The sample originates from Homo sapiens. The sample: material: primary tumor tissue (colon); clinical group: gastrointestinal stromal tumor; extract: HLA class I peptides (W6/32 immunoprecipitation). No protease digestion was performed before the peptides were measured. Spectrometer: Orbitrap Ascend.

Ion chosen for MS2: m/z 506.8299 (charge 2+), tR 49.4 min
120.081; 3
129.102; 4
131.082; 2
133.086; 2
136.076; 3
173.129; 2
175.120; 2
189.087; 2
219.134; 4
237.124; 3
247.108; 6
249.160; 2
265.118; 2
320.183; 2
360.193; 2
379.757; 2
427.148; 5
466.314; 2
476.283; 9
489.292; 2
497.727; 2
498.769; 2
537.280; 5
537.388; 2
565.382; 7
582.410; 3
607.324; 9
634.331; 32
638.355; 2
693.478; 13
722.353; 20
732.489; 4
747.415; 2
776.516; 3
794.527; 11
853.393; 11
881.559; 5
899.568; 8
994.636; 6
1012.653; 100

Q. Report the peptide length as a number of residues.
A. Residue count: 9.

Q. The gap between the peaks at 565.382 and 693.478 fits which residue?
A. Difference 128.096, in line with lysine (K) (residue mass 128.095).

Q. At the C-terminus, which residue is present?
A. Leucine or isoleucine [L/I].

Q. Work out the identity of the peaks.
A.
y2 +SL	219.134
y3 +T	320.183
b4	466.314
b5 +V	565.382
b6 +K	693.478
b7 +T	794.527
b8 +S	881.559
b7-H2O	776.516
a5	537.388
precursor	1012.653

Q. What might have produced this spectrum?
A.
1) RPLVVKTSL: 99%
Likely interfering peptide: GTMDMSITR (2+, m/z 506.23): y1 175.120, y4 476.283, y5 607.324, y6 722.353, y7 853.393